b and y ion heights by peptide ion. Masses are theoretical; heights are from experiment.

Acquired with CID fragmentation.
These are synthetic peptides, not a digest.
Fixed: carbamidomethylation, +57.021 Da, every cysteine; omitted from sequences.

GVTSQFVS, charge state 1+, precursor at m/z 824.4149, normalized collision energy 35
473.24[5] b5+
480.25[2] y4+
567.28[6] y5+
620.30[30] b6+
668.33[5] y6+
719.37[100] b7+

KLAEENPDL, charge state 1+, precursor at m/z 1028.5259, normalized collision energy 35
344.18[10] y3+
442.27[11] b4+
458.22[6] y4+
571.31[35] b5+
685.35[80] b6+
716.31[2] y6+
782.40[17] b7+
787.35[10] y7+
897.43[100] b8+
900.43[11] y8+

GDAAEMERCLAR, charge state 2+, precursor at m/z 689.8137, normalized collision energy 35
468.23[7] y7++
519.27[3] y4+
603.79[100] y10++
675.37[2] y5+
860.36[1] b8+
1133.47[1] b10+
1204.51[4] b11+

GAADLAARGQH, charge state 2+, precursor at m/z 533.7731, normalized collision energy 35
156.08[11] y1+
200.10[5] b3+
284.14[1] y2+
315.13[22] b4+
320.17[2] y6++
341.16[15] y3+
376.71[30] y7++
392.21[1] b9++
428.21[19] b5+
434.23[29] y8++
456.24[4] b10++
469.74[23] y9++
497.26[21] y4+
499.25[16] b6+
505.26[2] y10++
568.30[58] y5+
570.29[5] b7+
639.33[88] y6+
726.39[26] b8+
752.42[32] y7+
783.41[15] b9+
867.44[10] y8+
911.47[100] b10+
938.48[1] y9+

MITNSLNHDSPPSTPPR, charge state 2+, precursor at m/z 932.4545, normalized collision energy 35
369.22[27] y3+
470.27[3] y4+
547.25[4] b5+
654.36[11] y6+
660.34[1] b6+
702.85[14] y13++
751.41[100] y7+
759.87[10] y14++
774.38[14] b7+
796.87[1] b15++
810.39[23] y15++
838.44[66] y8+
845.40[2] b16++
866.93[10] y16++
911.44[18] b8+
953.47[28] y9+
1026.47[38] b9+
1090.53[29] y10+
1113.50[68] b10+
1204.57[29] y11+
1210.55[3] b11+
1307.60[3] b12+
1317.65[6] y12+
1394.64[4] b13+
1495.68[16] b14+
1518.73[4] y14+
1619.78[2] y15+

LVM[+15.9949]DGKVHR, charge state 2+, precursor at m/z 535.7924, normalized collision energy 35
175.12[9] y1+
213.16[6] b2+
312.18[17] y2+
360.20[6] b3+
411.25[20] y3+
429.72[100] y7++
475.22[14] b4+
479.25[29] y8++
596.36[37] y5+
660.34[6] b6+
711.39[43] y6+
759.41[11] b7+
858.43[17] y7+
896.47[17] b8+

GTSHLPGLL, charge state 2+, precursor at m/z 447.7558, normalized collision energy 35
132.10[11] y1+
159.08[1] b2+
245.19[4] y2+
302.21[2] y3+
325.67[3] b7++
368.72[27] y7++
382.21[70] b8++
383.17[2] b4+
399.26[19] y4+
419.25[5] y8++
496.25[18] b5+
512.34[3] y5+
593.30[4] b6+
649.40[1] y6+
650.33[10] b7+
736.44[7] y7+
763.41[100] b8+

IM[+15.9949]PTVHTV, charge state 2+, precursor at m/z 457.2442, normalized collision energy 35
219.13[2] y2+
261.13[27] b2+
327.18[1] y6++
348.18[2] b6++
356.19[1] y3+
398.70[9] b7++
400.70[5] y7++
653.36[100] y6+
695.35[3] b6+

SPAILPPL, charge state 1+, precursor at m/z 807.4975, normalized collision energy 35
229.15[4] y2+
256.13[2] b3+
326.21[100] y3+
369.21[7] b4+
439.29[13] y4+
482.30[40] b5+
579.35[9] b6+
676.40[1] b7+

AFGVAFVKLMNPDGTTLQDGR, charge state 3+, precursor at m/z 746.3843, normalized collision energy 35
219.11[3] b2+
232.14[4] y2+
276.13[6] b3+
345.18[3] y6++
347.17[17] y3+
375.20[12] b4+
395.71[1] y7++
424.22[2] y8++
446.24[9] b5+
467.28[2] b9++
475.23[15] y4+
481.73[2] y9++
530.26[47] y10++
532.80[2] b10++
587.28[33] y11++
588.31[17] y5+
589.82[8] b11++
593.31[10] b6+
638.35[4] b12++
652.80[8] y12++
689.36[21] y6+
692.38[13] b7+
695.86[7] b13++
709.34[7] y13++
724.37[20] b14++
773.39[14] y14++
774.90[9] b15++
790.41[6] y7+
820.47[4] b8+
822.92[11] y15++
825.42[6] b16++
847.43[16] y8+
881.96[7] b17++
896.46[43] y16++
931.98[100] y17++
933.56[29] b9+
945.99[8] b18++
962.45[6] y9+
981.51[11] y18++
1003.51[10] b19++
1010.02[47] y19++
1032.02[4] b20++
1059.51[14] y10+
1064.60[20] b10+
1173.55[5] y11+
1178.64[19] b11+
1304.59[2] y12+

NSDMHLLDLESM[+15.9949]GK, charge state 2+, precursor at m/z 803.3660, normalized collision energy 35
317.11[11] b3+
351.17[5] y3+
438.20[29] y4+
448.15[5] b4+
454.72[5] y8++
511.27[5] y9++
567.24[21] y5+
579.79[26] y10++
584.77[8] b10++
585.21[37] b5+
628.28[8] b11++
645.32[37] y11++
680.33[63] y6+
698.29[63] b6+
701.80[3] b12++
702.83[21] y12++
730.31[8] b13++
746.34[24] y13++
795.36[100] y7+
811.38[13] b7+
908.44[76] y8+
926.40[50] b8+
1021.52[55] y9+
1039.49[16] b9+
1158.58[32] y10+
1168.53[34] b10+
1255.56[5] b11+
1289.62[11] y11+
1402.60[5] b12+
1404.65[5] y12+
1459.62[5] b13+

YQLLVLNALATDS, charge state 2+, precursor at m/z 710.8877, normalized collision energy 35
221.08[5] y2+
292.13[8] b2+
322.12[9] y3+
393.16[13] y4+
405.21[11] b3+
506.25[16] y5+
518.30[18] b4+
577.28[20] y6+
617.37[100] b5+
691.33[52] y7+
730.45[50] b6+
804.41[100] y8+
844.49[17] b7+
903.48[23] y9+
915.53[17] b8+
1016.56[6] y10+
1028.61[34] b9+
1099.65[27] b10+
1129.65[4] y11+
1200.70[25] b11+

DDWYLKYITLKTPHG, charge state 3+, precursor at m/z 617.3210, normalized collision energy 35
213.10[8] y2+
231.06[2] b2+
270.15[3] y5++
310.15[11] y3+
326.69[4] y6++
377.22[10] y7++
411.20[15] y4+
417.14[12] b3+
433.76[6] y8++
492.73[4] b7++
515.29[15] y9++
539.29[28] y5+
549.27[9] b8++
579.34[96] y10++
580.20[48] b4+
599.79[100] b9++
635.88[14] y11++
652.38[14] y6+
656.33[3] b10++
693.29[10] b5+
717.41[46] y12++
720.38[5] b11++
753.43[30] y7+
770.91[5] b12++
810.45[26] y13++
819.43[10] b13++
821.38[5] b6+
866.51[5] y8+
867.96[4] y14++
887.96[2] b14++
984.45[13] b7+
1029.57[7] y9+
1097.53[4] b8+
1198.58[3] b9+
1311.66[2] b10+